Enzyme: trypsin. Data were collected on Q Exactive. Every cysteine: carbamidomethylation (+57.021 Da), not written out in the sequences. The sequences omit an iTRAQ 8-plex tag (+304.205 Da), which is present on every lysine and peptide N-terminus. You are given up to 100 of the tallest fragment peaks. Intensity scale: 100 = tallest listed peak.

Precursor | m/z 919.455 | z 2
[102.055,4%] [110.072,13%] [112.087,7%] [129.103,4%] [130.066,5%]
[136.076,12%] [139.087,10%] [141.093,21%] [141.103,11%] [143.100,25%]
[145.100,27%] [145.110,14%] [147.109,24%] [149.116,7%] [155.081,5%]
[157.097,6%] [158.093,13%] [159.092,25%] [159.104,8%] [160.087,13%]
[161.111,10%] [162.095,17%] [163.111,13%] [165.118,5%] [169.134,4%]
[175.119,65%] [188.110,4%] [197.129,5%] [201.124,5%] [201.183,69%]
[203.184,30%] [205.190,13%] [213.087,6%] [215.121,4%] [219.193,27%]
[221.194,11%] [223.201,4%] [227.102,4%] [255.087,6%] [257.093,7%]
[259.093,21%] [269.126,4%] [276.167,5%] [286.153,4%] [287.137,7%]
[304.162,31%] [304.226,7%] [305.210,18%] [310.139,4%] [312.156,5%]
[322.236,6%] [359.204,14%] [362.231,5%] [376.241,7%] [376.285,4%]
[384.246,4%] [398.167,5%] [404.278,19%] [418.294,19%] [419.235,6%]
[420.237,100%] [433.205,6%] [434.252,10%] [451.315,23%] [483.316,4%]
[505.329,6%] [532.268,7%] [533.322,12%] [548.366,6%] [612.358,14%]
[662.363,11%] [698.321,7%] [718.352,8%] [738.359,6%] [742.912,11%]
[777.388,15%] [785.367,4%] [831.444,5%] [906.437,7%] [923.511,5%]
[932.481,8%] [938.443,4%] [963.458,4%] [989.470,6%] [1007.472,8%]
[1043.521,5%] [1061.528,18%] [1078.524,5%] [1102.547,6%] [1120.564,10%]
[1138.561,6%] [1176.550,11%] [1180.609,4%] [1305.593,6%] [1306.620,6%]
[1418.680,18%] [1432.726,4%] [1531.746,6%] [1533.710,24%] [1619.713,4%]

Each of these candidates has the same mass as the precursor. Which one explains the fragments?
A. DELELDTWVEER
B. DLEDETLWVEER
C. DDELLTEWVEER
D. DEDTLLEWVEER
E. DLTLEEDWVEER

Answer: B

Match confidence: secure
Fragment annotation:
mz,ion
175.119,y1
304.162,y2
433.205,y3
532.268,y4
718.352,y5
831.444,y6
932.481,y7
1061.528,y8
1176.550,y9
1305.593,y10
1418.680,y11
420.237,b1
533.322,b2
662.363,b3
777.388,b4
906.437,b5
1007.472,b6
1120.564,b7
158.093,y1-NH3
286.153,y2-H2O
287.137,y2-NH3
1043.521,y8-H2O
989.470,b6-H2O
1102.547,b7-H2O
505.329,a2
102.055,immonium E
112.087,immonium R-NH3
159.092,immonium W
305.210,whole tag